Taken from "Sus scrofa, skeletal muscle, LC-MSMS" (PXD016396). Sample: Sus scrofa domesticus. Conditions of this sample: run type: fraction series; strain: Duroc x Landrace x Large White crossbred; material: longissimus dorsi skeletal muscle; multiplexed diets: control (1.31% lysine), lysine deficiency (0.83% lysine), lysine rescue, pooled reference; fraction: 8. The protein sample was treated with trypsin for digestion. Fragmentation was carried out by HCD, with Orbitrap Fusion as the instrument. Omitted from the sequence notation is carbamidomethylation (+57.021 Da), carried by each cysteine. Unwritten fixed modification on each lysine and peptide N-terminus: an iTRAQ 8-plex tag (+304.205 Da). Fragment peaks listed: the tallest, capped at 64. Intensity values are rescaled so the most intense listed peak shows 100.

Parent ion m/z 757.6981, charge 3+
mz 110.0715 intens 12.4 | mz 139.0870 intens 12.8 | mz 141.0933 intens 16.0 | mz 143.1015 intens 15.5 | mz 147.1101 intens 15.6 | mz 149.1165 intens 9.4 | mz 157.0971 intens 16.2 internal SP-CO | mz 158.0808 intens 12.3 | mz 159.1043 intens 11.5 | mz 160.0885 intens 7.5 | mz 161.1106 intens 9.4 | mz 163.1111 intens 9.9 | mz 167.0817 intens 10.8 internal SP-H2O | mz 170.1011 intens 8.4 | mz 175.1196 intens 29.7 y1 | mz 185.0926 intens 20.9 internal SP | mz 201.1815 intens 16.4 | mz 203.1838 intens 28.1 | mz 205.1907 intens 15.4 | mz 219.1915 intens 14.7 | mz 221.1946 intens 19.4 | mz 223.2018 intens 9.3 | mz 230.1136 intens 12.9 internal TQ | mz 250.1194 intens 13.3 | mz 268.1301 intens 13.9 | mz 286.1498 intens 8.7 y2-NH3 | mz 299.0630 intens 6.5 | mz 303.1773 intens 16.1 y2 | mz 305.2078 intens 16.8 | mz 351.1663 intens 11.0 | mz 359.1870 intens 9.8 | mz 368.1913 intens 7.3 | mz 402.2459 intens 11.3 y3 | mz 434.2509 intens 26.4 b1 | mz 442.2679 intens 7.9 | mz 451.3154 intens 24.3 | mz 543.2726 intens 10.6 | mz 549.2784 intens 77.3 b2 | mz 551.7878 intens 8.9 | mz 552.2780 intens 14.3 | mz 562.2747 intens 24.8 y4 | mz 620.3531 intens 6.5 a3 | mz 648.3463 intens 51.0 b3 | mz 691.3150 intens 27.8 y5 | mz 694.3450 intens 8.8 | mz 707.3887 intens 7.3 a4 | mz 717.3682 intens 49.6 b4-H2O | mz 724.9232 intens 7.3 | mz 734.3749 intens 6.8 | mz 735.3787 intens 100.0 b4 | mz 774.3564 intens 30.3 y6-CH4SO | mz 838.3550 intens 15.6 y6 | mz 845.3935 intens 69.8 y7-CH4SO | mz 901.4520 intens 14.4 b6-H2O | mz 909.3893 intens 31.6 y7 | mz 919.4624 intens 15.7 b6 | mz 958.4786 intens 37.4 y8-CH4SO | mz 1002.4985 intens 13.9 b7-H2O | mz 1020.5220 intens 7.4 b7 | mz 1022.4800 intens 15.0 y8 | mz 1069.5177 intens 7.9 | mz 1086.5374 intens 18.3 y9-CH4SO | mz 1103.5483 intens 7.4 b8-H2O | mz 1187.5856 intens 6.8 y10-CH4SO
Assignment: EDVSPSTTQLAM[+15.9949]ECVQR 99%
Monoisotopic mass: 2270.0826 Da; Precursor mass error: -4.4 ppm; Cleavages seen: 14 of 16; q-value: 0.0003